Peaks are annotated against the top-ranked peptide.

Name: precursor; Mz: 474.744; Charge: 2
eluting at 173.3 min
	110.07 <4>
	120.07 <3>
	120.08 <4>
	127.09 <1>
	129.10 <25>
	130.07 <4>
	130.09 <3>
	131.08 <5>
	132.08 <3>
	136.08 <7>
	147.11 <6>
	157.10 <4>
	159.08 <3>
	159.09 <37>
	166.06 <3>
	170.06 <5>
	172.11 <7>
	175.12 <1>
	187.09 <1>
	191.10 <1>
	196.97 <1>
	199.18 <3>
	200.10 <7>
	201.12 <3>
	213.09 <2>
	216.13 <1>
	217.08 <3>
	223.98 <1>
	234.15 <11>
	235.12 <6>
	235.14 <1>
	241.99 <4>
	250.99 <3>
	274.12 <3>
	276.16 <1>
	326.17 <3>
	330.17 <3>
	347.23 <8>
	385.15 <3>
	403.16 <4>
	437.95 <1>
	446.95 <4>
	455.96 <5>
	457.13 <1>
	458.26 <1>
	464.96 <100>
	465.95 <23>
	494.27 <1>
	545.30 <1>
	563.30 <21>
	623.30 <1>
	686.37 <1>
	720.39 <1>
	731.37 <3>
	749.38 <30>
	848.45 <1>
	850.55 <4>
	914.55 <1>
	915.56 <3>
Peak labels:
y1-H2O	129.10
y1-NH3	130.09
y1	147.11
imm(W)	159.09
a2	172.11
b2	200.10
y2-H2O	216.13
y2	234.15
internal SEL	330.17
y3	347.23
internal WSE-H2O	385.15
internal WSE	403.16
y4-H2O	458.26
y5-H2O	545.30
y5	563.30
y6-H2O	731.37
y6	749.38
y7	848.45
Top hit: [+43.0058]-GVWSELSK
Assignment confidence: 99%
Next best: none found
Formula: C42H65N11O14
Matched intensity: 43%
Cleavages seen: 6 of 7
Protein match: Cytoplasmic dynein 1 heavy chain 1 (DYNC1H1, Q14204)
Position in protein: 1331-1338
Residues the ladder does not order: S4-E5

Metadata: Organism: Homo sapiens. Sample conditions: strain: HEK293T; material: cells; method: Q Exactive, data-dependent MS/MS. For digestion, trypsin was used. Fragmentation used: HCD.